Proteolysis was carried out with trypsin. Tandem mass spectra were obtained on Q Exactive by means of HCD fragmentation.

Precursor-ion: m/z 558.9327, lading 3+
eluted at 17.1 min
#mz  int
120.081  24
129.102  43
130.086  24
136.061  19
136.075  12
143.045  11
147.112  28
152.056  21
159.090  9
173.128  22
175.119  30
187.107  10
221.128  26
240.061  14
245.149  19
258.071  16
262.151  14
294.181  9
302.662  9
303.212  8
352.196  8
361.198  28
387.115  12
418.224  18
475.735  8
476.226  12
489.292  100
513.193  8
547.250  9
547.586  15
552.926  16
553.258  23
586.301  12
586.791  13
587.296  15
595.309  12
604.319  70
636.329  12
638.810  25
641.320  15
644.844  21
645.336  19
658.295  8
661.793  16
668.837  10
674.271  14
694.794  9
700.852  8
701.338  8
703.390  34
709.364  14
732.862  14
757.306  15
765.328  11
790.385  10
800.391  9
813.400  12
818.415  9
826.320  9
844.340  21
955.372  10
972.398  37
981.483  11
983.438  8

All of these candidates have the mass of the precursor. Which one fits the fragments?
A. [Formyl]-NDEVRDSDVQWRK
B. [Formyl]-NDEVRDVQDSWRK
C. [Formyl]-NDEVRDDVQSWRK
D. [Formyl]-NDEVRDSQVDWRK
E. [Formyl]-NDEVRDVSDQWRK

Pick D, [Formyl]-NDEVRDSQVDWRK.

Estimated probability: 0.90
Fragment annotation: 129.102 is y1-H2O, 130.086 is y1-NH3, 143.045 is b1, 147.112 is y1, 159.090 is immonium W, 240.061 is b2-H2O, 245.149 is y3(2+), 258.071 is b2, 302.662 is y4(2+), 303.212 is y2, 352.196 is y5(2+), 387.115 is b3, 489.292 is y3, 552.926 is precursor-H2O(3+), 553.258 is precursor-NH3(3+), 586.301 is y4-H2O, 586.791 is y9-NH3(2+), 587.296 is y4-NH3, 595.309 is y9(2+), 604.319 is y4, 636.329 is y10-NH3(2+), 644.844 is y10(2+), 700.852 is y11-NH3(2+), 703.390 is y5, 709.364 is y11(2+), 757.306 is b6, 826.320 is b7-H2O, 844.340 is b7, 955.372 is b8-NH3, 972.398 is b8